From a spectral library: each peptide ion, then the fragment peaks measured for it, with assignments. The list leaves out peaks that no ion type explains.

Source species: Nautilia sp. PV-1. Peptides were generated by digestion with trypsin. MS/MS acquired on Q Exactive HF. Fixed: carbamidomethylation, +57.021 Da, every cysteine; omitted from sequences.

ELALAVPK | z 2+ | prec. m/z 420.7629
- 102.055 (I=4) "a1"
- 129.102 (I=13) "y1-H2O"
- 130.087 (I=5) "y1-NH3"
- 147.113 (I=11) "y1"
- 157.133 (I=15) "internal-LA-CO"
- 185.128 (I=13) "internal-LA"
- 197.128 (I=25) "internal-VP"
- 215.139 (I=35) "a2"
- 225.123 (I=6) "b2-H2O"
- 226.155 (I=12) "y2-H2O"
- 243.133 (I=6) "b2"
- 244.165 (I=100) "y2"
- 256.165 (I=18) "internal-ALA"
- 264.180 (I=3) "y5 2+"
- 268.165 (I=4) "internal-AVP"
- 296.160 (I=6) "b3-H2O"
- 343.233 (I=14) "y3"
- 355.233 (I=3) "internal-ALAV"
- 381.249 (I=7) "internal-LAVP"
- 409.244 (I=11) "b4-H2O"
- 414.270 (I=26) "y4"
- 480.280 (I=4) "b5-H2O"
- 527.354 (I=14) "y5"
- 598.391 (I=16) "y6"
Certainty: secure, 99%

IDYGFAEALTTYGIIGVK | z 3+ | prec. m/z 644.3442
- 120.080 (I=55) "imm F"
- 129.102 (I=15) "y1-H2O"
- 130.086 (I=20) "y1-NH3"
- 136.075 (I=100) "imm Y"
- 147.112 (I=35) "y1"
- 201.122 (I=14) "a2"
- 205.096 (I=13) "internal-GF"
- 229.117 (I=43) "b2"
- 276.133 (I=16) "internal-GFA"
- 303.202 (I=39) "y3"
- 416.284 (I=38) "y4"
- 423.185 (I=12) "internal-TTYG"
- 586.390 (I=78) "y6"
- 749.453 (I=94) "y7"
- 850.499 (I=72) "y8"
- 867.385 (I=12) "b8"
- 951.546 (I=60) "y9"
Certainty: secure, 99%

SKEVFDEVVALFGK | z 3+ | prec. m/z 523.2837
- 120.081 (I=62) "imm F"
- 129.102 (I=70) "y1-H2O"
- 130.086 (I=13) "y1-NH3"
- 147.112 (I=34) "y1"
- 171.112 (I=13) "internal-VA"
- 204.134 (I=41) "y2"
- 268.165 (I=84) "y5 2+"
- 284.197 (I=9) "internal-VAL"
- 351.202 (I=62) "y3"
- 418.193 (I=8) "b7 2+"
- 444.244 (I=12) "b4"
- 464.286 (I=35) "y4"
- 535.322 (I=100) "y5"
- 634.392 (I=78) "y6"
- 706.337 (I=10) "b6"
- 835.382 (I=36) "b7"
- 934.445 (I=27) "b8"
Certainty: secure, 99%

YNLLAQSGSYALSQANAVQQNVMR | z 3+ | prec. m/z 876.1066
- 101.071 (I=4) "imm Q"
- 136.076 (I=41) "imm Y"
- 175.119 (I=24) "y1"
- 186.087 (I=8) "internal-AN"
- 200.103 (I=7) "internal-AQ"
- 216.098 (I=17) "internal-QS"
- 228.134 (I=7) "internal-NL"
- 257.124 (I=7) "internal-QQ"
- 278.113 (I=95) "b2"
- 287.135 (I=4) "internal-AQS"
- 306.159 (I=30) "y2"
- 341.217 (I=8) "internal-NLL"
- 391.197 (I=70) "b3"
- 400.218 (I=4) "internal-LAQS"
- 405.228 (I=13) "y3"
- 412.254 (I=8) "internal-NLLA"
- 476.286 (I=4) "a4"
- 504.281 (I=12) "b4"
- 519.270 (I=25) "y4"
- 558.292 (I=7) "b5-NH3"
- 575.318 (I=12) "b5"
- 647.328 (I=37) "y5"
- 686.351 (I=4) "b6-NH3"
- 703.374 (I=10) "b6"
- 758.363 (I=11) "y6-NH3"
- 775.386 (I=100) "y6"
- 874.455 (I=79) "y7"
- 916.450 (I=8) "b9-H2O"
- 917.443 (I=8) "b9-NH3"
- 934.460 (I=4) "b9"
- 945.492 (I=40) "y8"
- 1042.505 (I=13) "y9-NH3"
- 1059.534 (I=73) "y9"
- 1079.507 (I=4) "b10-H2O"
- 1097.525 (I=7) "b10"
- 1113.542 (I=11) "y10-NH3"
- 1130.571 (I=48) "y10"
- 1150.548 (I=4) "b11-H2O"
- 1168.554 (I=15) "b11"
- 1241.606 (I=4) "y11-NH3"
- 1258.626 (I=17) "y11"
- 1281.643 (I=4) "b12"
- 1328.629 (I=9) "y12-NH3"
- 1345.662 (I=33) "y12"
- 1458.736 (I=8) "y13"
Certainty: secure, 99%